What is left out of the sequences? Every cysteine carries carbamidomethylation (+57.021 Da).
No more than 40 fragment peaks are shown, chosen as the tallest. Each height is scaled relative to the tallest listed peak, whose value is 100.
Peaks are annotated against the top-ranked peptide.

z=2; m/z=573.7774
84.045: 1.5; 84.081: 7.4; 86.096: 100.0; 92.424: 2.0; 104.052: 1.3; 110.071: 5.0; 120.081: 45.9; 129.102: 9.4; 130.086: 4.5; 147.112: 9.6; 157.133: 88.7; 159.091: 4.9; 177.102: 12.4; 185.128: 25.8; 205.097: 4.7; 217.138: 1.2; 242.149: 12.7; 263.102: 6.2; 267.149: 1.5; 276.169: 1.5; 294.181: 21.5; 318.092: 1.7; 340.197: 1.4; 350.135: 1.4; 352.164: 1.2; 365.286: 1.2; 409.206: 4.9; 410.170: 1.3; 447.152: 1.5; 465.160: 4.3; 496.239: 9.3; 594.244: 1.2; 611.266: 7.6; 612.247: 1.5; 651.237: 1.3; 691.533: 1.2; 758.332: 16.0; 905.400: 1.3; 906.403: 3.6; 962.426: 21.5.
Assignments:
147.112 y1 +K
294.181 y2 +F
409.206 y3 +D
496.239 y4 +S
611.266 y5 +D
758.332 y6 +F
905.400 y7 +F
962.426 y8 +G
185.128 b2 +AL
242.149 b3 +G
129.102 y1-H2O
130.086 y1-NH3
276.169 y2-H2O
594.244 y5-NH3
157.133 a2
177.102 internal GF-CO
205.097 internal GF
263.102 internal FD
318.092 internal DSD
350.135 internal FDS
352.164 internal GFF
410.170 internal FFD
465.160 internal FDSD
84.081 K-NH3 immonium
86.096 L/I immonium
120.081 F immonium
Best candidate: ALGFFDSDFK
Confidence in the match: secure, 99%
Calculated monoisotopic mass: 1145.5393 Da
Share of listed intensity explained: 94%
Cleavages seen: 8 of 9
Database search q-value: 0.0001
Protein match: Alanine--tRNA ligase (alaS, Q9ZJY5)
Precursor neutral mass: 1145.540 Da

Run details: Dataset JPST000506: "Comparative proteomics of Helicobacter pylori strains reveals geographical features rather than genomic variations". Sample conditions: organism: Helicobacter pylori. The digest was prepared with trypsin.